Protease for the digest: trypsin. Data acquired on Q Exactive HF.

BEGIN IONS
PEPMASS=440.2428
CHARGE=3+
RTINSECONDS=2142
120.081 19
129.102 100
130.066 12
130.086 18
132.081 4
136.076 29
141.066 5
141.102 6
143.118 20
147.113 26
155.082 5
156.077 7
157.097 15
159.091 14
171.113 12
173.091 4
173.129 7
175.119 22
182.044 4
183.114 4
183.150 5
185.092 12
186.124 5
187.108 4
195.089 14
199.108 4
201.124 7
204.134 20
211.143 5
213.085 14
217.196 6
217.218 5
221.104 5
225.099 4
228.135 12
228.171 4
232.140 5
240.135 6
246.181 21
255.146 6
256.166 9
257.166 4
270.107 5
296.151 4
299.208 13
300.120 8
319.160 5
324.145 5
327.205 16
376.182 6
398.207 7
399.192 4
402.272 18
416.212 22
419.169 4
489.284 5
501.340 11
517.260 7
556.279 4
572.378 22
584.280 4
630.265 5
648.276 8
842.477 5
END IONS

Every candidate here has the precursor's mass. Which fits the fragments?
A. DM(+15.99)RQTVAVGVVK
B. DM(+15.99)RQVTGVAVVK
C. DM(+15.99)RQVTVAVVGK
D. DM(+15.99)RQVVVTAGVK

A fits best. Counting the matched b and y ions gives 8 for A, 5 for B, 5 for C and 3 for D.

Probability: 99%
Fragment annotation:
147.113 → y1
246.181 → y2
173.129 → y3²⁺
402.272 → y4
501.340 → y5
572.378 → y6
419.169 → b3
648.276 → b5
129.102 → y1-H2O
130.086 → y1-NH3
228.171 → y2-H2O
584.280 → b5-CH4SO
630.265 → b5-H2O
228.135 → AVG internal
256.166 → VGV internal
327.205 → VAVG internal
Probable second peptide in the scan: SPDSVKWTPDGK, charge 3, m/z 439.55; its peaks: b2 185.092, y2 204.134, b3 300.120, y3 319.160, y4 416.212, y5 517.260